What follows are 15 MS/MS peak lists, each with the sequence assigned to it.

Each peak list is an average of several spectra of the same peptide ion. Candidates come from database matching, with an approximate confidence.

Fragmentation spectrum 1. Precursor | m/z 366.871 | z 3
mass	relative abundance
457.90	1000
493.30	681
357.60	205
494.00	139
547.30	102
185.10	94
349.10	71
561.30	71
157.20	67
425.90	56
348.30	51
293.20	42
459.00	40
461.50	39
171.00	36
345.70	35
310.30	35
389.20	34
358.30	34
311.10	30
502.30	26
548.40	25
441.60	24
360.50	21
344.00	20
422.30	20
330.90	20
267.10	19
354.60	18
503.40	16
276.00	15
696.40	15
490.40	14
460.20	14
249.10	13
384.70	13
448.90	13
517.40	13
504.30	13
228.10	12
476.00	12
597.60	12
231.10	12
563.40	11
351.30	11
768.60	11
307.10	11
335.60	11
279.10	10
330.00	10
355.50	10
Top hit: IAAM[+15.9949]VHELAK, probability 0.99
What each peak is: y8++ at 457.90; y9++ at 493.30; b2 at 185.10; a2 at 157.20; b5 at 502.30; y7++ at 422.30

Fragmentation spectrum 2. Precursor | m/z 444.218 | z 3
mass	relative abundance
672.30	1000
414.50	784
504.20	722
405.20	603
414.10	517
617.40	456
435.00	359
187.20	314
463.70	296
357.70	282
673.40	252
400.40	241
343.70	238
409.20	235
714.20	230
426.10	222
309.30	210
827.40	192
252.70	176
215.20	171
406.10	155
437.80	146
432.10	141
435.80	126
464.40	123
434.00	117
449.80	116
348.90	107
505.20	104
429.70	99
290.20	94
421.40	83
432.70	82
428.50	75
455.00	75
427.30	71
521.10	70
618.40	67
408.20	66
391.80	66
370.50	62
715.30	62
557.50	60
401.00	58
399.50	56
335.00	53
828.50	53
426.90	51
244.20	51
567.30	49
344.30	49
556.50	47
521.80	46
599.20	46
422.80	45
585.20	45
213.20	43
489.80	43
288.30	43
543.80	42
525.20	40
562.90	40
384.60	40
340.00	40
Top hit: DSHNLFLVDDR, probability 0.99
What each peak is: b7++ at 414.50; y4 at 504.20; y3 at 405.20; y5 at 617.40; b8++ at 463.70; b6++ at 357.70; b6 at 714.20; y5++ at 309.30; b7 at 827.40; y4++ at 252.70; y3 isotope at 406.10; b6-H2O++ at 348.90; y4 isotope at 505.20; y2 at 290.20; y5 isotope at 618.40; b6 isotope at 715.30; b7 isotope at 828.50; b5 at 567.30

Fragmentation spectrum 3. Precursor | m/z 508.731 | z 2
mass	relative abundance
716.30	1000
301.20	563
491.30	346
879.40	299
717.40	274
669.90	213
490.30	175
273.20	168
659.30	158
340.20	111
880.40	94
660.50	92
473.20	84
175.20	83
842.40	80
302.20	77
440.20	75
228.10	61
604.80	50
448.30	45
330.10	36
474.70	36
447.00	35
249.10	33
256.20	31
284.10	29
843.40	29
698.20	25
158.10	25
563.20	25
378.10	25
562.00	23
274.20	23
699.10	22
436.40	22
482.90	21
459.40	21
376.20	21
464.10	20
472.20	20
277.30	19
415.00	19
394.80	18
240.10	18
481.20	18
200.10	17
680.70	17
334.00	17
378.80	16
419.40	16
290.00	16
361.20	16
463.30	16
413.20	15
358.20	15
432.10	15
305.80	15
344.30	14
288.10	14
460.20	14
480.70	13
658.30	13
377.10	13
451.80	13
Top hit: HYGPNSADR, probability 0.99
What each peak is: y7 at 716.30; b2 at 301.20; y8 at 879.40; y7 isotope at 717.40; a2 or y2-NH3 at 273.20; y6 at 659.30; b3-H2O at 340.20; y8 isotope at 880.40; y1 at 175.20; b8 at 842.40; y8++ at 440.20; y4 at 448.30; b8 isotope at 843.40; y1-NH3 at 158.10

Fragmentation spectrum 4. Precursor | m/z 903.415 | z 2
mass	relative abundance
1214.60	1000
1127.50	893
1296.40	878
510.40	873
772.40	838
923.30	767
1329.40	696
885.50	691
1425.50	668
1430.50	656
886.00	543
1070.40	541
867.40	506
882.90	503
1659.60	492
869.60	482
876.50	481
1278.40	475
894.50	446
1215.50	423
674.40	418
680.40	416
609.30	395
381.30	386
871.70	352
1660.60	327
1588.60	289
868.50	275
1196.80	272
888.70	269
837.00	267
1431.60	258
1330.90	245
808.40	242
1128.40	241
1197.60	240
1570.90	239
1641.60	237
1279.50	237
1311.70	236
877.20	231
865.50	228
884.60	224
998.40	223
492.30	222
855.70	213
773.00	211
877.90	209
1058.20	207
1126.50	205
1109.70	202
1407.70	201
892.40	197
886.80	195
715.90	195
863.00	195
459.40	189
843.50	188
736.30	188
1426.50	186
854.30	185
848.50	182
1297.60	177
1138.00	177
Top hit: DFLTDSGFDQAVEYAK, probability 0.99
What each peak is: y11 at 1214.60; y10 at 1127.50; b12 at 1296.40; y4 at 510.40; y14++ at 772.40; y8 at 923.30; y12 at 1329.40; b13 at 1425.50; y13 at 1430.50; y9 at 1070.40; b15 at 1659.60; b12-H2O at 1278.40; p-H2O++ at 894.50; y11 isotope at 1215.50; y6 at 680.40; y5 at 609.30; y3 at 381.30; b15 isotope at 1660.60; b14 at 1588.60; y15-H2O++ at 837.00; y13 isotope at 1431.60; y7 at 808.40; y10 isotope at 1128.40; b15-H2O at 1641.60; b9 at 998.40; b10 at 1126.50; y13++ at 715.90; b7 at 736.30; b13 isotope at 1426.50; b12 isotope at 1297.60

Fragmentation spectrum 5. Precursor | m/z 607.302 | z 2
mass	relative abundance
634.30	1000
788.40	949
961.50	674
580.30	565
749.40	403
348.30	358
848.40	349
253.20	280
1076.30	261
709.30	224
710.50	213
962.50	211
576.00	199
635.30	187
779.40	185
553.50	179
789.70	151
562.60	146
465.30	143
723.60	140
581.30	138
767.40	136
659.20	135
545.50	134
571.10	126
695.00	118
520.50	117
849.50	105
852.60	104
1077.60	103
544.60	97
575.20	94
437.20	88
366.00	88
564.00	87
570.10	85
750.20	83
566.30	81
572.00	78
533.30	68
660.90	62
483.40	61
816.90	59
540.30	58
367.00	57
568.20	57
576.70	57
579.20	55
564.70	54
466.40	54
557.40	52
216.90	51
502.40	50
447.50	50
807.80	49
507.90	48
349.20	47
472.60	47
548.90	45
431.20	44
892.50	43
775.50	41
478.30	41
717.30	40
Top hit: HDLVDNPTFR, probability 0.99
What each peak is: y5 at 634.30; y8 at 961.50; b5 at 580.30; y6 at 749.40; y7 at 848.40; b2 at 253.20; y8 isotope at 962.50; y5 isotope at 635.30; b4 at 465.30; b5 isotope at 581.30; y7 isotope at 849.50; a4 at 437.20; b4 isotope at 466.40; y4-H2O at 502.40; b8 at 892.50

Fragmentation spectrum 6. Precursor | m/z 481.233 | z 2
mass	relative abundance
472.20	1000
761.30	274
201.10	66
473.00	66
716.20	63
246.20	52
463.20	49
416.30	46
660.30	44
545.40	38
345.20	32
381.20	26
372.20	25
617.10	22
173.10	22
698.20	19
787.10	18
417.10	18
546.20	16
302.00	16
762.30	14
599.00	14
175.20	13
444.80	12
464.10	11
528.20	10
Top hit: AETDEAVAR, probability 0.99
What each peak is: p-H2O++ at 472.20; y7 at 761.30; b2 at 201.10; b7 at 716.20; y2 at 246.20; y4 at 416.30; y6 at 660.30; y5 at 545.40; y3 at 345.20; y7++ at 381.20; y7-H2O++ at 372.20; b6 at 617.10; a2 at 173.10; y7 isotope at 762.30

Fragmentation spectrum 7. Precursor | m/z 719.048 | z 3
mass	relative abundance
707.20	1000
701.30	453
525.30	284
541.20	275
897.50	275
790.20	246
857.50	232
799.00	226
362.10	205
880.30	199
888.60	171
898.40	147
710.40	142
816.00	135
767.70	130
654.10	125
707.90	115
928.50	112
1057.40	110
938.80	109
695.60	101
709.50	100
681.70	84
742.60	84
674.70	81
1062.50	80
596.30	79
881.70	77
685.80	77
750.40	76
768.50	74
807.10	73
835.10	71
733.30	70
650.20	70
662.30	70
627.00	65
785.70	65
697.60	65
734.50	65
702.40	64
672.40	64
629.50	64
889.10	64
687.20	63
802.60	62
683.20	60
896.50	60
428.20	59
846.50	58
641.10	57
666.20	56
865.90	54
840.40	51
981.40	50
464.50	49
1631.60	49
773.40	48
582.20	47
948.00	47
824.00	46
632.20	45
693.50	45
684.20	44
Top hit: ETTNLLLLTVEAFNAYTNK, probability 0.99
What each peak is: y4 at 525.30; b5-H2O or b10-H2O++ at 541.20; b16++ at 897.50; y14-H2O++ at 790.20; y7 at 857.50; y14++ at 799.00; y3 at 362.10; b16-H2O++ at 888.60; y6 at 710.40; b15++ at 816.00; y8 at 928.50; y9 at 1057.40; y13++ at 742.60; y5 at 596.30; y12++ at 685.80; b15-H2O++ at 807.10; b6 at 672.40; y11++ at 629.50; b4-H2O at 428.20; y15-H2O++ at 846.50; b12-H2O++ at 641.10; y7-NH3 at 840.40; b17++ at 948.00

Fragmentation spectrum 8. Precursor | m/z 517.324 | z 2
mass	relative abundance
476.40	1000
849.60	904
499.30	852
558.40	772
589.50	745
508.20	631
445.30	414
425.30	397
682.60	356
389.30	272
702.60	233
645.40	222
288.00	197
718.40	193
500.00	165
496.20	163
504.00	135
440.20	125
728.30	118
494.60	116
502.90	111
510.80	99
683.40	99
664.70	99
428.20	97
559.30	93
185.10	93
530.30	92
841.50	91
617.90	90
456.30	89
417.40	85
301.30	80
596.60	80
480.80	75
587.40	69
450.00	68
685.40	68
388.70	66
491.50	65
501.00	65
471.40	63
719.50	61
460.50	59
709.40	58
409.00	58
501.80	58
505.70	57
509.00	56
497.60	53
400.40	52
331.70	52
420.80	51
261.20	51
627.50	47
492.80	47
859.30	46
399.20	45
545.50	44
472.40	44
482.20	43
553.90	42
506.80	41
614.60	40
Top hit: AIFLLSTLR, probability 0.99
What each peak is: y4 at 476.40; y7 at 849.60; b5 at 558.40; y5 at 589.50; p-H2O++ at 508.20; b4 at 445.30; y7++ at 425.30; y3 at 389.30; y6 at 702.60; b6 at 645.40; b5 isotope at 559.30; b2 at 185.10; b8-H2O at 841.50; y6-NH3 at 685.40; b6-H2O at 627.50

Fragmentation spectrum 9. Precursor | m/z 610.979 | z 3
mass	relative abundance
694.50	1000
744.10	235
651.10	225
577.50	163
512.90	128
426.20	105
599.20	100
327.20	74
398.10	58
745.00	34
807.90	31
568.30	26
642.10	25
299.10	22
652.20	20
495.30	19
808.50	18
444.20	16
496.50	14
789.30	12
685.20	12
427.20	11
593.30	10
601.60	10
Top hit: ESGAVSFEPDELKPVAR, probability 0.90
What each peak is: y12++ at 694.50; y13++ or b14++ at 744.10; y11++ at 651.10; y10++ at 577.50; y9++ at 512.90; b5-H2O at 426.20; y15++ at 807.90; b5-H2O isotope at 427.20

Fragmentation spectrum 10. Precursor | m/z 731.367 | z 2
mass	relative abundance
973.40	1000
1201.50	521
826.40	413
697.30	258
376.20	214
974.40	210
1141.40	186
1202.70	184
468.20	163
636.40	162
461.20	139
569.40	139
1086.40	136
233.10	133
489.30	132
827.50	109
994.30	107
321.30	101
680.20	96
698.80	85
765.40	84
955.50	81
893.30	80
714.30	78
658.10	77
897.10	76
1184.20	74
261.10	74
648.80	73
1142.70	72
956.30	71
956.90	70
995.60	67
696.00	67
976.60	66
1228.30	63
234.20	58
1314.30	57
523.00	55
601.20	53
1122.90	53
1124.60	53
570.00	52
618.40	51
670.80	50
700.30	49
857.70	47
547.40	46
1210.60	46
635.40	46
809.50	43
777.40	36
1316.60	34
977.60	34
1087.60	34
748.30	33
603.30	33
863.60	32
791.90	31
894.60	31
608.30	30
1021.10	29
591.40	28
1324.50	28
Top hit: FIDIFEQTFSSK, probability 0.99
What each peak is: y8 at 973.40; y10 at 1201.50; y7 at 826.40; y6 at 697.30; b3 at 376.20; y8 isotope at 974.40; b9 at 1141.40; y10 isotope at 1202.70; y4 at 468.20; b5 at 636.40; a4 at 461.20; y5 at 569.40; y9 at 1086.40; a2 at 233.10; b4 at 489.30; y7 isotope at 827.50; b8 at 994.30; y3 at 321.30; y6-NH3 at 680.20; b6 at 765.40; y8-H2O at 955.50; b7 at 893.30; b2 at 261.10; y10++ at 601.20; b9-NH3 at 1124.60; b5-H2O at 618.40; b10-H2O at 1210.60; y9 isotope at 1087.60; a5 at 608.30

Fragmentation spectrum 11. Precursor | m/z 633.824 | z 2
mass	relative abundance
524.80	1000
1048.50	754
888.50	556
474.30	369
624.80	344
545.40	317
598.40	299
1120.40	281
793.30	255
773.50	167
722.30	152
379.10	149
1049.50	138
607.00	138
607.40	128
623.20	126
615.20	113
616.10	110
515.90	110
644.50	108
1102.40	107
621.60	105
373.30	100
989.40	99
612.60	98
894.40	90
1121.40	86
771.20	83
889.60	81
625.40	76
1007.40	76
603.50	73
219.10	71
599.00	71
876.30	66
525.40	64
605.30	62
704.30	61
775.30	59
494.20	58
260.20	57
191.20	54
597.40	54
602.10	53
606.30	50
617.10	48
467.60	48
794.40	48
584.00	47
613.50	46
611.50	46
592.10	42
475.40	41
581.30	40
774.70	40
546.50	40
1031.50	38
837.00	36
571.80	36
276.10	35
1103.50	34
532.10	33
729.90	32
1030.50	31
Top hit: AFC[+57.0215]DEVATLLK, probability 0.99
What each peak is: y9++ at 524.80; y9 at 1048.50; y8 at 888.50; y4 at 474.30; p-H2O++ at 624.80; y5 at 545.40; y10++ at 598.40; b10 at 1120.40; b7 at 793.30; y7 at 773.50; b6 at 722.30; b3 at 379.10; y9 isotope at 1049.50; b5 at 623.20; y9-H2O++ at 515.90; y6 at 644.50; y3 at 373.30; b9-H2O at 989.40; b8 at 894.40; b10 isotope at 1121.40; y8 isotope at 889.60; b9 at 1007.40; b2 at 219.10; b8-H2O at 876.30; b5-H2O at 605.30; b6-H2O at 704.30; b7-H2O at 775.30; b4 at 494.20; y2 at 260.20; a2 at 191.20; b7 isotope at 794.40; y4 isotope at 475.40; y5 isotope at 546.50; y9-NH3 at 1031.50; y9-H2O at 1030.50

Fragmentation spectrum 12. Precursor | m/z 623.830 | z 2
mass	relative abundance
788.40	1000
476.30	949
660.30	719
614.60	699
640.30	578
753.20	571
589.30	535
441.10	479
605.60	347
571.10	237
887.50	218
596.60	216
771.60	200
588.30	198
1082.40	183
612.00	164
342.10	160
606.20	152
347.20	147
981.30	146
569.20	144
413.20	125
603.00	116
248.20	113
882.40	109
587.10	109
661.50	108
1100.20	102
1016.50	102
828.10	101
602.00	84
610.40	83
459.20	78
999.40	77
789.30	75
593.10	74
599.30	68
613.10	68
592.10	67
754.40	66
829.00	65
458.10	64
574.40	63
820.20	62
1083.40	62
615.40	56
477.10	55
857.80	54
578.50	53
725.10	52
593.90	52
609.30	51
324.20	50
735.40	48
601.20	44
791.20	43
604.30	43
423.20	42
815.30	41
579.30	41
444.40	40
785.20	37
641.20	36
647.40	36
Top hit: ETEVQAIEVTK, probability 0.99
What each peak is: y7 at 788.40; y4 at 476.30; y6 at 660.30; p-H2O++ at 614.60; b6-H2O at 640.30; y5 at 589.30; b4-H2O at 441.10; y8 at 887.50; b3-H2O at 342.10; y3 at 347.20; b5-H2O at 569.20; y2 at 248.20; b8-H2O at 882.40; b5 at 587.10; y9 at 1016.50; b9 at 999.40; y7 isotope at 789.30; y4 isotope at 477.10; y8++ at 444.40

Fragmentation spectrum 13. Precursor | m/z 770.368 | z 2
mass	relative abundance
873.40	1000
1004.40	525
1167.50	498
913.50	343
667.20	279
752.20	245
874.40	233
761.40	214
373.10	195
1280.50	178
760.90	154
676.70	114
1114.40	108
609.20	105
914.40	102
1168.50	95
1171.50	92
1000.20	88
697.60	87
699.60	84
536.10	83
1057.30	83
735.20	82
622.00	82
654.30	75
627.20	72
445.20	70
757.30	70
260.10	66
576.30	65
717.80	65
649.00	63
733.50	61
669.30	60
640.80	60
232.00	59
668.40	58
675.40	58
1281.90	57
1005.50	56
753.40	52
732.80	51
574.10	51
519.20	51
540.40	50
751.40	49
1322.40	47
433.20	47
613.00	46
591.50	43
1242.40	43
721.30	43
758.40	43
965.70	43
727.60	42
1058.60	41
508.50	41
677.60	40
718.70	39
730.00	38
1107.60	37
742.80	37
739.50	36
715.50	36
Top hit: C[+57.0215]VIYMPNTQSQAK, probability 0.99
What each peak is: y8 at 873.40; y9 at 1004.40; y10 at 1167.50; b5 at 667.20; y8 isotope at 874.40; p-H2O++ at 761.40; b3 at 373.10; y11 at 1280.50; y10 isotope at 1168.50; b4 at 536.10; b2 at 260.10; y11++ at 640.80; a2 at 232.00; y9 isotope at 1005.50; b11 at 1322.40; y4 at 433.20

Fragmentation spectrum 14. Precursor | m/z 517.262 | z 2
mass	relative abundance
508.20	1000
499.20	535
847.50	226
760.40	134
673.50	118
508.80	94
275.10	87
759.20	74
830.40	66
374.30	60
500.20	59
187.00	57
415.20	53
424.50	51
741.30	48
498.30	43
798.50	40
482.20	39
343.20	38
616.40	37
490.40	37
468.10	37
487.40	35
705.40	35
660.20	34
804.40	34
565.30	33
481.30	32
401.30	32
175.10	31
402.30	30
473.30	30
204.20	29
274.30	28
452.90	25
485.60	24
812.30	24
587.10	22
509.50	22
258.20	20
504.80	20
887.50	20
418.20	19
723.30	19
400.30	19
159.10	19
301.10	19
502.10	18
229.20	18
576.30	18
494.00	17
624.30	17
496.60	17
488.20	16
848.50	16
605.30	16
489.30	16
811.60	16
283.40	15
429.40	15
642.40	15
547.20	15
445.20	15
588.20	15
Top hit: DASSGELVAGK, probability 0.99
What each peak is: p-H2O++ at 508.20; y9 at 847.50; y8 at 760.40; y7 at 673.50; y3 at 275.10; y4 at 374.30; b8-H2O at 741.30; b4-H2O at 343.20; y6 at 616.40; y5 at 487.40; b7 at 660.20; y2 at 204.20; b3 at 274.30; b9-H2O at 812.30; y3-NH3 at 258.20; b10 at 887.50; y9 isotope at 848.50

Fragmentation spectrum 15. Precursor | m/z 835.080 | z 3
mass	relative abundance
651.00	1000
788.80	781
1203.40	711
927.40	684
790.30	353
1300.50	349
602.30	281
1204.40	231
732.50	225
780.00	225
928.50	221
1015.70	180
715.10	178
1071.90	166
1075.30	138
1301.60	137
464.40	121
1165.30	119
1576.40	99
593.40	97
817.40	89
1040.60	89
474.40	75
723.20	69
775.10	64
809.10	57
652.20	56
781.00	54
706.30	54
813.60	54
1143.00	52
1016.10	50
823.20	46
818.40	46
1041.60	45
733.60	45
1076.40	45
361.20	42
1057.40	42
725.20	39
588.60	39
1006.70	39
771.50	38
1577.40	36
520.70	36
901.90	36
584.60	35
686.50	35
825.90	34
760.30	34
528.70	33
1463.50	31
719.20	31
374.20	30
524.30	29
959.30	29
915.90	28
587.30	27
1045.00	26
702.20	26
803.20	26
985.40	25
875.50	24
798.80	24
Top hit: AFDTTHDSSLQPYLPQDILWR, probability 0.99
What each peak is: y10++ or b12++ at 651.00; b14++ at 788.80; y9 or b11 at 1203.40; y7 at 927.40; y10 or b12 at 1300.50; b11++ or y9++ at 602.30; b13++ at 732.50; b14-H2O++ at 780.00; y7 isotope at 928.50; b18++ at 1015.70; y11++ at 715.10; b19++ at 1071.90; b10 at 1075.30; y7++ at 464.40; b20++ at 1165.30; b14 at 1576.40; y8 at 1040.60; y19++ at 1143.00; y8 isotope at 1041.60; b10 isotope at 1076.40; y2 at 361.20; b10-H2O at 1057.40; y12++ at 771.50; b14 isotope at 1577.40; y8++ at 520.70; b13 at 1463.50; y15++ at 915.90; y4 at 587.30; y5 at 702.20

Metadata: Sampled organism(s): Schizosaccharomyces pombe. Frag. method: CID. MS2 resolution: low (0.5 m/z tolerance).